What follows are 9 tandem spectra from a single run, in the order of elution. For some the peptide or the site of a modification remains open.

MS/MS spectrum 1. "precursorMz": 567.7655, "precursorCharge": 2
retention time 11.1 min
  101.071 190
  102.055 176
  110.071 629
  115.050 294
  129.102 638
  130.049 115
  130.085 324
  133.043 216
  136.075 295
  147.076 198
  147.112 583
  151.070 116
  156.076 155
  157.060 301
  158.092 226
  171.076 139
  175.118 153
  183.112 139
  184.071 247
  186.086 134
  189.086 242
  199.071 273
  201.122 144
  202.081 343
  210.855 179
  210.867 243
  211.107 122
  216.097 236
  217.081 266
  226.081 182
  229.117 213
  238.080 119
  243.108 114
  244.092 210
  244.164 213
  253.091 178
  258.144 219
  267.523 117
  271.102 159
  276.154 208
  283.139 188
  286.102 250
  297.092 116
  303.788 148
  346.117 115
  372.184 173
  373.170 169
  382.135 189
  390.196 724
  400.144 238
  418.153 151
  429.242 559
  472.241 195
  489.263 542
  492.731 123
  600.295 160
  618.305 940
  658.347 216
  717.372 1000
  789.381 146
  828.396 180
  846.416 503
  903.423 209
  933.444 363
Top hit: GGSSEVEVNEK
Probability: 99%
Peak labels:
102.055: imm(E)
115.050: b2+
129.102: y1-H2O+
130.085: y1-NH3+
147.112: y1+
184.071: b3-H2O+
189.086: SE-CO internal
199.071: SE-H2O internal
201.122: EV-CO internal
202.081: b3+
211.107: EV-H2O internal
216.097: NE-CO internal
217.081: SE internal
226.081: NE-H2O internal
229.117: EV internal
244.092: NE internal
258.144: y2-H2O+
271.102: b4-H2O+
276.154: y2+
372.184: y3-H2O+
373.170: y3-NH3+
390.196: y3+
400.144: b5-H2O+
418.153: b5+
472.241: y4-NH3+
489.263: y4+
600.295: y5-H2O+
618.305: y5+
717.372: y6+
828.396: y7-H2O+
846.416: y7+
933.444: y8+

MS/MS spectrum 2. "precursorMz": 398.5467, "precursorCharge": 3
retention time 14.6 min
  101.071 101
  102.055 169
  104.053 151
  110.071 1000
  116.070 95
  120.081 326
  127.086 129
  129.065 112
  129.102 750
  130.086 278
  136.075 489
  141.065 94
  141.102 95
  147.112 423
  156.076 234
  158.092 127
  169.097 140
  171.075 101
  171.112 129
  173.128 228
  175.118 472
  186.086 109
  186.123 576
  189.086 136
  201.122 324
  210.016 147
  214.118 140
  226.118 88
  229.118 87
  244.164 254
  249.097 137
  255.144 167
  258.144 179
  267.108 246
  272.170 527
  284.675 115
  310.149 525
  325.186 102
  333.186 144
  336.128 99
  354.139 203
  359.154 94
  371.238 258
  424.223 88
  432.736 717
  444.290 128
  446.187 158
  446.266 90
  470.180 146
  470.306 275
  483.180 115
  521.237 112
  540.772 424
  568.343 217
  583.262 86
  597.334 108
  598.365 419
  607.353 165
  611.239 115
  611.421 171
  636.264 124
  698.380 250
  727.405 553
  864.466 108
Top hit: LSEHEQVVPR
Probability: 99%
Peak labels:
101.071: imm(Q)
102.055: imm(E)
110.071: imm(H)
158.092: y1-NH3+
173.128: a2+
175.118: y1+
186.123: y3++
201.122: b2+
249.097: EH-H2O internal
255.144: y2-NH3+
267.108: EH internal
272.170: y2+
336.128: SEH-H2O internal
354.139: SEH internal
371.238: y3+
424.223: y7-NH3++
432.736: y7++
470.306: y4+
483.180: SEHE internal
540.772: y9++
598.365: y5+
727.405: y6+
864.466: y7+

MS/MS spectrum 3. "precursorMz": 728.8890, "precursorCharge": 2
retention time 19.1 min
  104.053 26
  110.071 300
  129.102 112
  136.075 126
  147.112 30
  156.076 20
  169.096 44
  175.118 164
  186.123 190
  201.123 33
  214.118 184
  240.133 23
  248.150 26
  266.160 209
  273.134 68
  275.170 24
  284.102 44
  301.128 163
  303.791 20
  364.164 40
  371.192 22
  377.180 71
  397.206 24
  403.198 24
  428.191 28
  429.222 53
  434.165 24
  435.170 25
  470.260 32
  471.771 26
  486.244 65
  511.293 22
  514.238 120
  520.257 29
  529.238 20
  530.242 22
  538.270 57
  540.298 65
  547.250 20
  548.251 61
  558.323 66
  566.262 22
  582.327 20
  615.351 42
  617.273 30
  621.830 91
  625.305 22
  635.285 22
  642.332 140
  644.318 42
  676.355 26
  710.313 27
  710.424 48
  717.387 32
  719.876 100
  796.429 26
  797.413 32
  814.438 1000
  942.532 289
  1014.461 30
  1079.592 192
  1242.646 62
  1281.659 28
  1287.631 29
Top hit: NVYHKPSINLDR selected as M+1
Probability: 99%
Peak labels:
110.071: imm(H)
136.075: imm(Y)
175.118: y1+
186.123: a2+
201.123: SI internal
214.118: b2+
266.160: HK internal
273.134: YH-CO internal
301.128: YH internal
377.180: b3+
429.222: YHK internal
471.771: y8++
486.244: a4+
514.238: b4+
540.298: y9++
621.830: y10++
625.305: b5-NH3+
642.332: b5+
717.387: y6+
719.876: parent-NH3++
796.429: y7-H2O+
797.413: y7-NH3+
814.438: y7+
942.532: y8+
1079.592: y9+
1242.646: y10+
1281.659: b11+

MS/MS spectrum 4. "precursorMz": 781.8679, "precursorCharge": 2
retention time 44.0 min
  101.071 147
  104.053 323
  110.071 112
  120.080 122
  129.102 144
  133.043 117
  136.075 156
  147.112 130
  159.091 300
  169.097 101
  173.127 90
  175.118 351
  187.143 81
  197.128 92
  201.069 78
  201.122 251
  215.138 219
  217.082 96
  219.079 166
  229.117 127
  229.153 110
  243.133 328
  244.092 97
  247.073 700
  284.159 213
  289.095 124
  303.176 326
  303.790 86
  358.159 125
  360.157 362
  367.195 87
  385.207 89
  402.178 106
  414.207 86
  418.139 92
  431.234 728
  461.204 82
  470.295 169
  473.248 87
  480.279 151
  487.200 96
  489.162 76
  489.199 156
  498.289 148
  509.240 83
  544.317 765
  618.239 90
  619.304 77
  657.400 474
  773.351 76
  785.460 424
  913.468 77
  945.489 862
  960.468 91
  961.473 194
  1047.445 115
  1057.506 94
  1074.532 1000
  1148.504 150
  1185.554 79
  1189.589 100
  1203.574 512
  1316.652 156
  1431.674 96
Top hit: MDLEEC[+57.0215]QIIQQR
Probability: 99%
Peak labels:
101.071: imm(Q)
104.053: imm(M)
133.043: imm(C(cam))
175.118: y1+
201.122: DL-CO internal
215.138: LE-CO internal
219.079: a2+
229.117: DL internal
243.133: LE internal
247.073: b2+
289.095: C[+57.0215]Q internal
303.176: y2+
358.159: DLE internal
360.157: b3+
402.178: C[+57.0215]QI internal
414.207: y3-NH3+
418.139: EC[+57.0215]Q internal
431.234: y3+
461.204: a4+
473.248: y7++
487.200: DLEE internal
489.199: b4+
544.317: y4+
618.239: b5+
657.400: y5+
773.351: parent-NH3++
785.460: y6+
945.489: y7+
1057.506: y8-NH3+
1074.532: y8+
1185.554: y9-H2O+
1203.574: y9+
1316.652: y10+
1431.674: y11+

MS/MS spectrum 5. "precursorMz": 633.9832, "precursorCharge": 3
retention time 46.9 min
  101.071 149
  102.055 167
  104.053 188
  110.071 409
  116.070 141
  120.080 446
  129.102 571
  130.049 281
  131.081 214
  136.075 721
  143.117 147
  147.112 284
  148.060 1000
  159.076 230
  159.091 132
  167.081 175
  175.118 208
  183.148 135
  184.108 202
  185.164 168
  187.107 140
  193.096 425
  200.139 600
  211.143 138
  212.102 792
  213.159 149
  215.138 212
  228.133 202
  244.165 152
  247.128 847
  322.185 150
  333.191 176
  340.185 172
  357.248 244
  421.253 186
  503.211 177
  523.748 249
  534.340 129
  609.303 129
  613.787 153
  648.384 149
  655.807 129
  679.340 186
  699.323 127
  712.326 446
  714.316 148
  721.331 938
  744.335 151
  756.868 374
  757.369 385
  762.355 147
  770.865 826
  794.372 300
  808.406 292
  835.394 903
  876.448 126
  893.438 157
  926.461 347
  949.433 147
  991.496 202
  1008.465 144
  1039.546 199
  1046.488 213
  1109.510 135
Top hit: VSGNHLADIGQC[+57.0215]NLVFR
Probability: 90%
Peak labels:
101.071: imm(Q)
110.071: imm(H)
120.080: imm(F)
175.118: y1+
187.107: b2+
322.185: y2+
340.185: b7++
421.253: y3+
534.340: y4+
648.384: y5+
679.340: b7+
794.372: b8+
808.406: y6+

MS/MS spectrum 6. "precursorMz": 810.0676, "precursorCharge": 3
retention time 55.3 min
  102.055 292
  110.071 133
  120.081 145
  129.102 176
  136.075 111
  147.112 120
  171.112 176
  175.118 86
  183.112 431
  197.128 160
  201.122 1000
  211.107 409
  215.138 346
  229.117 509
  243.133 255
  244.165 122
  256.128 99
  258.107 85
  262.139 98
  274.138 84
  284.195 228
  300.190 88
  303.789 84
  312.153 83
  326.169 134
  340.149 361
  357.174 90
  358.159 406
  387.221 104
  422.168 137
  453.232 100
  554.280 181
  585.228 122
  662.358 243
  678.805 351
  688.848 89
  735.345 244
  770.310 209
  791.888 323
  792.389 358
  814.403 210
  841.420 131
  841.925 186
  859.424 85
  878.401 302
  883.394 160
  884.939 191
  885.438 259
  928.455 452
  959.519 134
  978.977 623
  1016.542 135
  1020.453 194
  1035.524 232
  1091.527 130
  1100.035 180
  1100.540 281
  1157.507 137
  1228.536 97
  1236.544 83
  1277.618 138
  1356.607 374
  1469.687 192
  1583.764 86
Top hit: EVELTSSVLLGAAHHLGQYC[+57.0215]DK selected as M+1
Probability: 99%
Peak labels:
102.055: a1+
110.071: imm(H)
129.102: y1-H2O+
136.075: imm(Y)
147.112: y1+
171.112: LG internal
197.128: LT-H2O internal
201.122: a2+
211.107: b2-H2O+
215.138: LT internal
229.117: b2+
243.133: EL internal
256.128: SSV-H2O internal
262.139: y2+
274.138: SSV internal
284.195: LLG internal
300.190: SVL internal
340.149: b3-H2O+
358.159: b3+
387.221: SSVL internal
422.168: y3+
453.232: b4-H2O+
554.280: b5-H2O+
585.228: y4+
678.805: y12++
735.345: y13++
770.310: y6+
791.888: y14++
792.389: y14++ 13C
841.420: y15++
841.925: y15++ 13C
883.394: y7+
884.939: y16++
885.438: y16++ 13C
928.455: y17++
978.977: y18++
1020.453: y8+
1035.524: y19++
1091.527: y20-NH3++
1100.035: y20++
1100.540: y20++ 13C
1157.507: y9+
1228.536: y10+
1356.607: y12+
1469.687: y13+

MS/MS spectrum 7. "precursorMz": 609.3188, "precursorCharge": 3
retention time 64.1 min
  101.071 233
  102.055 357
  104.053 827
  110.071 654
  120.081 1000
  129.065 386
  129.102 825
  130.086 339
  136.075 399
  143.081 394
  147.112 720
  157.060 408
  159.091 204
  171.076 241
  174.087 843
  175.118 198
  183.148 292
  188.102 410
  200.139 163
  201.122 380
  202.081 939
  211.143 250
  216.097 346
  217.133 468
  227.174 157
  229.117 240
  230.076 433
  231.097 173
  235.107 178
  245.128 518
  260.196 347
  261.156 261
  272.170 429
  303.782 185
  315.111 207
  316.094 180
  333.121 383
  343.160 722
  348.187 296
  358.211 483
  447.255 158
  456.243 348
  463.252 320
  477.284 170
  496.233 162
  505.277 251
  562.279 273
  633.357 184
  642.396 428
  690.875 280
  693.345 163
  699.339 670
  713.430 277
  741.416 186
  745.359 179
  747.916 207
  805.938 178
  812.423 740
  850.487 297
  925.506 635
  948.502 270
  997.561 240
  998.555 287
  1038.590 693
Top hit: NSMLDNILILHDVSNK
Probability: 99%
Peak labels:
104.053: imm(M)
110.071: imm(H)
129.102: y1-H2O+
130.086: y1-NH3+
147.112: y1+
174.087: a2+
202.081: b2+
261.156: y2+
315.111: b3-H2O+
316.094: b3-NH3+
333.121: b3+
343.160: LDN internal
348.187: y3+
447.255: y4+
456.243: LDNI internal
463.252: y8++
562.279: y5+
633.357: y11++
690.875: y12++
699.339: y6+
812.423: y7+
925.506: y8+
1038.590: y9+

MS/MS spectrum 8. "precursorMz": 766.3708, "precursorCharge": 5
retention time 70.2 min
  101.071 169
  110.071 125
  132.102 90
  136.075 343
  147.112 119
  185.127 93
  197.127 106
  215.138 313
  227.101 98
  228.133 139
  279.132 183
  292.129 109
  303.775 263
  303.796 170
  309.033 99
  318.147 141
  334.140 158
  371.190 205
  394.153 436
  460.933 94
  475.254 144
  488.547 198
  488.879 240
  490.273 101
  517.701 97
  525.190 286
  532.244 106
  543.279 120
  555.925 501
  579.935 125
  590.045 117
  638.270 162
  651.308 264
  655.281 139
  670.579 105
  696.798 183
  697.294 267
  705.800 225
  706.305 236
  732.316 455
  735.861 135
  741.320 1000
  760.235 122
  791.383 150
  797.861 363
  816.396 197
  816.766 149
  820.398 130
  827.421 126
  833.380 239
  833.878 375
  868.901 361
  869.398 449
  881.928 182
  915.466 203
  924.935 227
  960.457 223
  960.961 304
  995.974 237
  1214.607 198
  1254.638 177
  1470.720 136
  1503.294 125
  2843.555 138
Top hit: HSMDRPADAQEATAIAAVAASYQANADAIVC[+57.0215]LTHTGK selected as M+2
Probability: 90%
Peak labels:
101.071: imm(Q)
110.071: imm(H)
136.075: imm(Y)
147.112: y1+
185.127: AI internal
197.127: LT-H2O internal
215.138: LT internal
292.129: YQ internal
371.190: ADAI internal
532.244: b15+++
543.279: y5+
555.925: b16+++
655.281: b12++
696.798: b13-H2O++
697.294: b13-NH3++
705.800: b13++
706.305: b6-H2O+
732.316: b14-H2O++
735.861: y14++
741.320: b14++
791.383: y15-NH3++
797.861: b15++
816.396: y7+
833.380: b16++
833.878: b16++ 13C
868.901: b17++
869.398: b17++ 13C
915.466: y8+
924.935: y17++
960.457: y18++
960.961: y18++ 13C
995.974: y19++
1214.607: y11+
1470.720: y14+

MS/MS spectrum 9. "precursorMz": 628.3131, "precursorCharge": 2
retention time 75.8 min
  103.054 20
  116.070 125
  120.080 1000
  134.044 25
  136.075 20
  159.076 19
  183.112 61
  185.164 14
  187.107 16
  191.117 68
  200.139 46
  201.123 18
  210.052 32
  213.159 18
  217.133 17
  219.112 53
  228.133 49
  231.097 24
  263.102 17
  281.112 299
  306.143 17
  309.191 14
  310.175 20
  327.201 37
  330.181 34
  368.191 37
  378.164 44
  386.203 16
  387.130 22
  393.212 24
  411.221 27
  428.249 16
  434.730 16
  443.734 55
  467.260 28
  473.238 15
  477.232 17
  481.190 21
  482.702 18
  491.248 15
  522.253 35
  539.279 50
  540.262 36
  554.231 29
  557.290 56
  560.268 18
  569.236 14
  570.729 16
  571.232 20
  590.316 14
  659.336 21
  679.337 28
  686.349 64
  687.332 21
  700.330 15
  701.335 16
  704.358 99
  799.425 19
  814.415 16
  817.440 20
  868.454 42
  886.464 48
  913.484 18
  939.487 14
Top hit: unassigned

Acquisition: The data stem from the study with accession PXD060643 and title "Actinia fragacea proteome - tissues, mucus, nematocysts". The sample under study is from Actinia fragacea. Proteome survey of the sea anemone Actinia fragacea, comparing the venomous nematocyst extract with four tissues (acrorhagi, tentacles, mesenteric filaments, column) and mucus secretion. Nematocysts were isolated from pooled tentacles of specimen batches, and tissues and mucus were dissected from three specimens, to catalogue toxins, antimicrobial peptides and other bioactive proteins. Sample details: extract: SDT buffer protein extract, trypsin digest. For digestion, trypsin was used. Recorded with HCD fragmentation (instrument: Q Exactive HF).